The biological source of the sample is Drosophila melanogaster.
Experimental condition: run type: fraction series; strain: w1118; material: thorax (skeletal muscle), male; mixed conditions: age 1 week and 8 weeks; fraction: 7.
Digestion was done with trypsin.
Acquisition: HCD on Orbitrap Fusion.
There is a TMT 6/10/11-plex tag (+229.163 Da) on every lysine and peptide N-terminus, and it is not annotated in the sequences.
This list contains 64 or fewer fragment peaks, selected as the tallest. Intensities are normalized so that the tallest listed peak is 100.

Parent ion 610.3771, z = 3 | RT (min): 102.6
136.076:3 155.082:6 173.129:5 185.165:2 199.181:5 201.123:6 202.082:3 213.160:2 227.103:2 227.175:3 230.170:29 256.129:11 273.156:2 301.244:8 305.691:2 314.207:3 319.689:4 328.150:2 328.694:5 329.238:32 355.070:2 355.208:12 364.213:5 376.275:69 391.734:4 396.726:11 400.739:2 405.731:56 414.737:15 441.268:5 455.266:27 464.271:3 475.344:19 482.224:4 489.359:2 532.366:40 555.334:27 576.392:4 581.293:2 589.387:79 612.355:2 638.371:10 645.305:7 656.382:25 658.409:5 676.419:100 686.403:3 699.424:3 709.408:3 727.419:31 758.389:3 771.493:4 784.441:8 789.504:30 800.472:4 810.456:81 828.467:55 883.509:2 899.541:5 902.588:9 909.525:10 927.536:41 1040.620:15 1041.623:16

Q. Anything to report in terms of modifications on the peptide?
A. No, nothing to report.

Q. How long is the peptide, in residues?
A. 14 residues.

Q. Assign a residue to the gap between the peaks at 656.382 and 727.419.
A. The distance between the peaks is 71.037, which fits the residue mass of alanine (A), 71.037.

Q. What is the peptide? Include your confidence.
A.
1) VPETATVLLSGGVK (confidence 99%)

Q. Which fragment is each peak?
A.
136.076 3 ?
155.082 6 ?
173.129 5 int. TV-CO
185.165 2 int. VL-CO
199.181 5 int. LL-CO
201.123 6 int. TV
202.082 3 int. SGG
213.160 2 int. VL
227.103 2 int. PE
227.175 3 int. LL
230.170 29 tag ion
256.129 11 ?
273.156 2 ?
301.244 8 a1
305.691 2 ?
314.207 3 int. TVL
319.689 4 ?
328.150 2 int. PET
328.694 5 ?
329.238 32 b1
355.070 2 ?
355.208 12 ?
364.213 5 ?
376.275 69 y1
391.734 4 ?
396.726 11 ?
400.739 2 ?
405.731 56 ?
414.737 15 ?
441.268 5 ?
455.266 27 ?
464.271 3 ?
475.344 19 y2
482.224 4 ?
489.359 2 ?
532.366 40 y3
555.334 27 b3
576.392 4 ?
581.293 2 ?
589.387 79 y4
612.355 2 ?
638.371 10 b4-H2O
645.305 7 ?
656.382 25 b4
658.409 5 y5-H2O
676.419 100 y5
686.403 3 ?
699.424 3 a5
709.408 3 b5-H2O
727.419 31 b5
758.389 3 ?
771.493 4 y6-H2O
784.441 8 ?
789.504 30 y6
800.472 4 a6
810.456 81 b6-H2O
828.467 55 b6
883.509 2 ?
899.541 5 a7
902.588 9 y7
909.525 10 b7-H2O
927.536 41 b7
1040.620 15 b8
1041.623 16 b8 iso1